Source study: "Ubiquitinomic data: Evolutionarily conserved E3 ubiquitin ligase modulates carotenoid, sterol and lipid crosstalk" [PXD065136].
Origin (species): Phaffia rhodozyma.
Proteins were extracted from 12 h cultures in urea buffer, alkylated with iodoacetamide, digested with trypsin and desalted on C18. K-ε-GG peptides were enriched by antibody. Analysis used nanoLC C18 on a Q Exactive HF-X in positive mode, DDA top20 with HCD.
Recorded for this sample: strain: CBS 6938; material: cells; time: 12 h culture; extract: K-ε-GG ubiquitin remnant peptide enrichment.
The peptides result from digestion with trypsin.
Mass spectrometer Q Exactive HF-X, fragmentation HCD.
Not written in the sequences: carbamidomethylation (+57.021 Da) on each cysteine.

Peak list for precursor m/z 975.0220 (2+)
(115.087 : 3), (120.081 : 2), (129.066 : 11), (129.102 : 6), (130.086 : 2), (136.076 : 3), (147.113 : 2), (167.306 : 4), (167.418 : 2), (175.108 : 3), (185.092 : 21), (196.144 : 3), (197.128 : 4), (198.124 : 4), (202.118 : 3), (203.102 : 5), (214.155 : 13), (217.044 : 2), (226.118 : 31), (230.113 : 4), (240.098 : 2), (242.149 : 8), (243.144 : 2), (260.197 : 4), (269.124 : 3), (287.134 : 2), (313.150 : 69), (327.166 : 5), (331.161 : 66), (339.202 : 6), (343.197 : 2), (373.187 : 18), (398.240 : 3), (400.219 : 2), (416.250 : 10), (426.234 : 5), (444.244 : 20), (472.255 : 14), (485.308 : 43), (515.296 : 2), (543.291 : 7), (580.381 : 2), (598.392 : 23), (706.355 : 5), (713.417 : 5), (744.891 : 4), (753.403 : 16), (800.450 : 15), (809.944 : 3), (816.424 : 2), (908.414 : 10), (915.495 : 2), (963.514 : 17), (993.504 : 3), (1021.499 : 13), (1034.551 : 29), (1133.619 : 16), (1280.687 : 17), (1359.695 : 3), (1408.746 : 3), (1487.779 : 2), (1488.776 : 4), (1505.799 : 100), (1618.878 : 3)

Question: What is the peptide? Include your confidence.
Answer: TTQIPQFVAYSDLPQLK
ID confidence: very high
Next best: -

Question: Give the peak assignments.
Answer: y1 (147.113); y2 (260.197); y4 (485.308); y5 (598.392); y6 (713.417); y7 (800.450); y8 (963.514); y9 (1034.551); y10 (1133.619); y11 (1280.687); y12 (1408.746); y13 (1505.799); y13 2+ (753.403); y14 (1618.878); y14 2+ (809.944); b2 (203.102); b3 (331.161); b4 (444.244); b7 (816.424); b8 (915.495); y1-H2O (129.102); y1-NH3 (130.086); y13-H2O (1487.779); y13-NH3 (1488.776); y13-NH3 2+ (744.891); b2-H2O (185.092); b3-H2O (313.150); b4-H2O (426.234); a2 (175.108); a4 (416.250); internal-PQ-CO (198.124); internal-TQ-CO (202.118); internal-QI-CO (214.155); internal-PQ (226.118); internal-TQ (230.113); internal-QI (242.149); internal-QIP (339.202); internal-TQI (343.197); internal-PQF (373.187); internal-PQFV (472.255); internal-PQFVA (543.291); internal-PQFVAY (706.355); Imm-F (120.081); Imm-Y (136.076)

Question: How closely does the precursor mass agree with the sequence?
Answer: Taking 975.0226 as the calculated m/z, the error equals -0.6 ppm.

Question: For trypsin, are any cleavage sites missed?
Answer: Count: 0.